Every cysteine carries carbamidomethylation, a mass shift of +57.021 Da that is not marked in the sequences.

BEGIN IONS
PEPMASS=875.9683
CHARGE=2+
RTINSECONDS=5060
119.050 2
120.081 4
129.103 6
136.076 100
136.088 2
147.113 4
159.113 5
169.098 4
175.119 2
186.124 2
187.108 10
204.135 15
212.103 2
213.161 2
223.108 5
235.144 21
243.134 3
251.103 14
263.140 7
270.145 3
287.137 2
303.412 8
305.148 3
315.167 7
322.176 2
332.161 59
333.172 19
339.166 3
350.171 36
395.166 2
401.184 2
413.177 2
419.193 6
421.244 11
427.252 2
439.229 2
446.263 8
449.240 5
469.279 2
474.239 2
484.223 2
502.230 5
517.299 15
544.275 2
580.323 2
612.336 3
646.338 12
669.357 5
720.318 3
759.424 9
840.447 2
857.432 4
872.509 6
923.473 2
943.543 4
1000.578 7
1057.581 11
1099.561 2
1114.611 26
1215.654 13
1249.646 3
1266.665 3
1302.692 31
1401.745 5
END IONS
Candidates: {"VSYVSTGGGALLEAIEGK": 0.99}
Bonds covered: 15 of 17 | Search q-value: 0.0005 | Measured neutral mass: 1749.922 Da
Peak labels: y1-H2O at 129.103, Y immonium at 136.076, y1 at 147.113, a2 at 159.113, b2-H2O at 169.098, y2-H2O at 186.124, b2 at 187.108, y2 at 204.135, int SY-CO at 223.108, int YV-CO at 235.144, int LE at 243.134, int SY at 251.103, int YV at 263.140, y3-H2O at 315.167, a3 at 322.176, b3-H2O at 332.161, b3 at 350.171, a4 at 421.244, int ALLE at 427.252, y4 at 446.263, b4 at 449.240, y5 at 517.299, y6 at 646.338, y7 at 759.424, y8 at 872.509, y9 at 943.543, y10 at 1000.578, y11 at 1057.581, y12 at 1114.611, y13 at 1215.654, y14 at 1302.692, y15 at 1401.745

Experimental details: For digestion, trypsin was used. These are HCD spectra.